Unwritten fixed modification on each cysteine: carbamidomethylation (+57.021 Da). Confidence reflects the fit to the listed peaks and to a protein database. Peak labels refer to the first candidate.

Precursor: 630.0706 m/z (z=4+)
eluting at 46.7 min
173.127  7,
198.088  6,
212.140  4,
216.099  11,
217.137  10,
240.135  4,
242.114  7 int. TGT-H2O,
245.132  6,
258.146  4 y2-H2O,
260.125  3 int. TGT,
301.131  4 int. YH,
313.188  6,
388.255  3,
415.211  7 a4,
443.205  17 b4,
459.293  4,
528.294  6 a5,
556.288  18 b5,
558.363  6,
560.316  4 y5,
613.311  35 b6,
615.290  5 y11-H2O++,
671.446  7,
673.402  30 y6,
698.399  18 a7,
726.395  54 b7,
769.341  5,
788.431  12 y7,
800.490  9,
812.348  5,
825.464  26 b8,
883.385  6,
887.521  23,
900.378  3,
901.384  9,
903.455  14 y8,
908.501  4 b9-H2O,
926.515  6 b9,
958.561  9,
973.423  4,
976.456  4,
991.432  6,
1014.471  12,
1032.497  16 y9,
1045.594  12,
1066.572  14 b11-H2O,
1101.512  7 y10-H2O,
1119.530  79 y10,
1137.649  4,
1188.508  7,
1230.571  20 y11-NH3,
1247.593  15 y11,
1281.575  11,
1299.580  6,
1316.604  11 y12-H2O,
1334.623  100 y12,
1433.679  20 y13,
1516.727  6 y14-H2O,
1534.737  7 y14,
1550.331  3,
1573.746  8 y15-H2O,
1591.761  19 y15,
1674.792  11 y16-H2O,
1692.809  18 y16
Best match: AAYHIGIVTGTVSQSEDDLRGAEK (99%)
Formula: C107H173N31O39 | Calculated mass: 2516.2507 Da | Bond coverage: 16 of 23 | From protein: DUF3798 domain-containing protein (FUT82_04205, A0A0B7GZD5) | Location: 39-62
Probable second peptide in the scan: GSASASEIVAGALK, 2+, precursor 630.84. Ions: 216.10 b3 | 388.26 y4 | 459.29 y5 | 558.36 y6 | 671.45 y7 | 800.49 y8 | 887.52 y9 | 958.56 y10 | 1045.59 y11

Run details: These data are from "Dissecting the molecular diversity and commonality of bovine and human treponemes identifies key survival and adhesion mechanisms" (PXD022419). Peptides were produced with trypsin as the protease. Instrument: Q Exactive.